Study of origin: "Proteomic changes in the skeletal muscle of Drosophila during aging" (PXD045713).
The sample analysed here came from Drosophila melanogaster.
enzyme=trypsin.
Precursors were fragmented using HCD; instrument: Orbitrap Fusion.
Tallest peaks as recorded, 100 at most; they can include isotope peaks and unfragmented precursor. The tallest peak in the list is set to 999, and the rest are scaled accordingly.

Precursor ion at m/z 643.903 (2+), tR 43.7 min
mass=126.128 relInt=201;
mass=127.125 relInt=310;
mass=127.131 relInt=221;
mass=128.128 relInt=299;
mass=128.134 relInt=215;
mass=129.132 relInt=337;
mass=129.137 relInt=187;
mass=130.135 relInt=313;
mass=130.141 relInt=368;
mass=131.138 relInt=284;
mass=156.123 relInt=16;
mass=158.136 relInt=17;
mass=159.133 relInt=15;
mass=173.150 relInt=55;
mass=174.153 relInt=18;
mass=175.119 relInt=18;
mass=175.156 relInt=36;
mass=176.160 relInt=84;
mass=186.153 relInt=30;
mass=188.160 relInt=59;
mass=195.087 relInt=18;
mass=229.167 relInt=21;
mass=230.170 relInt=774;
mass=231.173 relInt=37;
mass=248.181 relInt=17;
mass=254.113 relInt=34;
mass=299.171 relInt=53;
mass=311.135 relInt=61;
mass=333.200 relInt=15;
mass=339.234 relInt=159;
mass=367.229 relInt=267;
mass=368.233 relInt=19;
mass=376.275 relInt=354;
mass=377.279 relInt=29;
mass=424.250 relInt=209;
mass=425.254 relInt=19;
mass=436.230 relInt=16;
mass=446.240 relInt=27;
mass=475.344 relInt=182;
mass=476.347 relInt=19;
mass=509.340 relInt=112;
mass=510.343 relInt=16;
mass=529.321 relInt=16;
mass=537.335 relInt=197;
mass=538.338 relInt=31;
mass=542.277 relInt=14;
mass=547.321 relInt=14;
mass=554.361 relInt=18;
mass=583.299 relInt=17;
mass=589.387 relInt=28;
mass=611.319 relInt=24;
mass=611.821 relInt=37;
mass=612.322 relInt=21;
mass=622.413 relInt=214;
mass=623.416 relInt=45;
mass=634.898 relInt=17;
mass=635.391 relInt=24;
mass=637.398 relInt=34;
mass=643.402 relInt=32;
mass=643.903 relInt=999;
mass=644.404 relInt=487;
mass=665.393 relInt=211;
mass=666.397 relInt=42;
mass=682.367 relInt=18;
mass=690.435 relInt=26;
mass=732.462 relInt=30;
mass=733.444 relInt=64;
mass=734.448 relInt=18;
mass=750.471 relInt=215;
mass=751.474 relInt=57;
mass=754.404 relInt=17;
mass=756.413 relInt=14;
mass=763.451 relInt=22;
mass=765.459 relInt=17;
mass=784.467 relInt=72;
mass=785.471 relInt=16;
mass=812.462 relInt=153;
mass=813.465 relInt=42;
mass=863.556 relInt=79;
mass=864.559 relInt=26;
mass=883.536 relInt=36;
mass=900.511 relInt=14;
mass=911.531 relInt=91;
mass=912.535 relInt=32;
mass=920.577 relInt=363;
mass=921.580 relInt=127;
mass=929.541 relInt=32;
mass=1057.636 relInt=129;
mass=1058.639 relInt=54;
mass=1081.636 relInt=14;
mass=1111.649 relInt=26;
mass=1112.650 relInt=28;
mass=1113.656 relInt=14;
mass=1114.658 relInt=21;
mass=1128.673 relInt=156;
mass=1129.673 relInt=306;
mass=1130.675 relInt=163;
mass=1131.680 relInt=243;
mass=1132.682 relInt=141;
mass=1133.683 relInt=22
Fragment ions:
reporter: 126.13
reporter: 127.13
reporter: 127.13
reporter: 128.13
reporter: 128.13
reporter: 129.13
reporter: 129.14
reporter: 130.14
reporter: 130.14
reporter: 131.14
cleaved tag: 230.17
cleaved tag 13C: 231.17
GIQ internal: 299.17
b(4)++: 333.20
a(1)+: 339.23
b(1)+: 367.23
b(1)+ 13C: 368.23
y(1)+: 376.28
y(1)+ 13C: 377.28
b(2)+: 424.25
b(2)+ 13C: 425.25
GIQF internal: 446.24
y(2)+: 475.34
y(2)+ 13C: 476.35
a(3)+: 509.34
a(3)+ 13C: 510.34
b(3)+: 537.34
b(3)+ 13C: 538.34
y(3)+: 622.41
y(3)+ 13C: 623.42
precursor-H2O++: 634.90
precursor-NH3++: 635.39
a(4)+: 637.40
precursor++: 643.90
precursor++ 13C: 644.40
b(4)+: 665.39
b(4)+ 13C: 666.40
y(4)-H2O+: 732.46
y(4)-NH3+: 733.44
y(4)-NH3+ 13C: 734.45
y(4)+: 750.47
y(4)+ 13C: 751.47
a(5)+: 784.47
a(5)+ 13C: 785.47
b(5)+: 812.46
b(5)+ 13C: 813.47
y(5)+: 863.56
y(5)+ 13C: 864.56
a(6)+: 883.54
b(6)+: 911.53
b(6)+ 13C: 912.54
y(6)+: 920.58
y(6)+ 13C: 921.58
Plausible peptides:
#1 (+229.16)-HGIQFVK(+229.16) (0.99)
Formula: C55[13C]8H101N13[15N]2O13
Theoretical neutral mass: 1285.7912 Da
Matched intensity: 80%
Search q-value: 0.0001
Taxon: Drosophila melanogaster
Measured neutral mass: 1285.791 Da
Residues the ladder does not order: none